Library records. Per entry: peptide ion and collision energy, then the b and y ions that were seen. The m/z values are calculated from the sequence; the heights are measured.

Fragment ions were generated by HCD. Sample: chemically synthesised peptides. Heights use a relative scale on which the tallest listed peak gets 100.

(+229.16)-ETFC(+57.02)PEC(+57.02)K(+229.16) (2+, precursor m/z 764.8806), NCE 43
359.213 | 100 b1
376.276 | 36 y1
381.704 | 2 y4(2+)
460.260 | 75 b2
536.306 | 56 y2
607.329 | 39 b3
665.349 | 12 y3
762.402 | 81 y4
767.360 | 35 b4
864.412 | 1 b5
922.432 | 18 y5
993.455 | 6 b6
1069.501 | 4 y6
1170.548 | 7 y7

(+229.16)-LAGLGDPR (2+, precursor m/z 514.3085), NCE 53
175.119 | 100 y1
272.172 | 79 y2
343.254 | 14 b1
414.291 | 6 b2
471.313 | 6 b3

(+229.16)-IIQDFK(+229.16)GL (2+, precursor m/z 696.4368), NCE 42
132.102 | 1 y1
343.254 | 100 b1
456.338 | 37 b2
546.381 | 23 y3
584.397 | 20 b3
602.379 | 8 b6(2+)
630.889 | 4 b7(2+)
693.450 | 48 y4
699.424 | 74 b4
808.477 | 19 y5
846.492 | 14 b5
936.535 | 19 y6
1049.619 | 22 y7

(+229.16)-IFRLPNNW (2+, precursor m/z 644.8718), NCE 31
205.097 | 32 y1
319.140 | 24 y2
343.254 | 44 b1
380.258 | 10 b4(2+)
485.805 | 31 b6(2+)
490.323 | 11 b2
530.236 | 60 y4
542.827 | 97 b7(2+)
643.320 | 15 y5
646.424 | 35 b3
759.508 | 19 b4
799.421 | 15 y6
946.489 | 100 y7
970.604 | 19 b6
1084.646 | 18 b7

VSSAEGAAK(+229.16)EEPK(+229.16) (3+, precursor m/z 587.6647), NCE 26
187.108 | 12 b2
473.328 | 100 y2
474.219 | 8 b5
515.790 | 9 b9(2+)
544.839 | 28 y5(2+)
580.358 | 28 y6(2+)
602.371 | 14 y3
615.877 | 20 y7(2+)
644.387 | 100 y8(2+)
708.909 | 53 y9(2+)
731.414 | 25 y4
744.427 | 23 y10(2+)
787.943 | 35 y11(2+)
831.459 | 26 y12(2+)

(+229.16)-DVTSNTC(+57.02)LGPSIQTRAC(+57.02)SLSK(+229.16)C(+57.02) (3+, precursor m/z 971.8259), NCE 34
179.048 | 8 y1
312.173 | 2 y3(2+)
345.197 | 100 b1
444.266 | 40 b2
536.306 | 13 y2
545.313 | 26 b3
605.815 | 3 y8(2+)
623.338 | 24 y3
632.345 | 17 b4
656.339 | 5 y9(2+)
720.368 | 5 y10(2+)
736.422 | 6 y4
746.388 | 19 b5
776.910 | 3 y11(2+)
820.427 | 3 y12(2+)
823.455 | 13 y5
847.436 | 16 b6
868.953 | 13 y13(2+)
897.464 | 26 y14(2+)
930.478 | 6 b15(2+)
954.006 | 11 y15(2+)
983.485 | 12 y6
1007.467 | 25 b7
1034.021 | 11 y16(2+)
1046.012 | 4 b17(2+)
1054.522 | 15 y7
1084.545 | 8 y17(2+)
1120.551 | 16 b8
1141.566 | 7 y18(2+)
1177.572 | 16 b9
1185.082 | 12 y19(2+)
1235.606 | 15 y20(2+)
1285.140 | 13 y21(2+)
1361.657 | 5 b11
1793.920 | 4 y14

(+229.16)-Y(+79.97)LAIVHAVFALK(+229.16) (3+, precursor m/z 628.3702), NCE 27
376.276 | 44 y1
489.360 | 29 y2
503.770 | 56 b6(2+)
507.819 | 25 y7(2+)
539.288 | 100 b7(2+)
560.397 | 34 y3
588.823 | 85 b8(2+)
662.357 | 40 b9(2+)
697.875 | 36 b10(2+)
707.465 | 73 y4
754.417 | 14 b11(2+)
770.405 | 14 b4
806.534 | 45 y5
869.474 | 26 b5
877.571 | 24 y6

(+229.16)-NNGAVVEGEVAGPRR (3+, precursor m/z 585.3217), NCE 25
175.119 | 47 y1
243.151 | 9 y4(2+)
278.669 | 15 y5(2+)
328.204 | 67 y6(2+)
344.213 | 5 b1
392.725 | 22 y7(2+)
421.236 | 100 y8(2+)
428.273 | 6 y3
458.256 | 5 b2
485.294 | 12 y4
485.757 | 27 y9(2+)
515.278 | 6 b3
535.291 | 9 y10(2+)
556.331 | 19 y5
584.825 | 90 y11(2+)
648.855 | 6 y13(2+)
655.400 | 7 y6
685.383 | 54 b5
705.876 | 10 y14(2+)
784.451 | 25 b6
790.423 | 75 b14(2+)
841.464 | 7 y8
913.494 | 46 b7
970.516 | 14 b8
1099.558 | 37 b9
1198.627 | 3 b10
1269.664 | 4 b11

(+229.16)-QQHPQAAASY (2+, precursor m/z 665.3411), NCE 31
182.081 | 3 y1
269.113 | 7 y2
340.150 | 2 y3
358.229 | 4 b1
424.732 | 58 b5(2+)
460.251 | 73 b6(2+)
486.287 | 16 b2
495.770 | 100 b7(2+)
531.288 | 70 b8(2+)
574.804 | 25 b9(2+)
623.346 | 90 b3
707.336 | 19 y7
848.458 | 8 b5
919.495 | 4 b6
1061.569 | 4 b8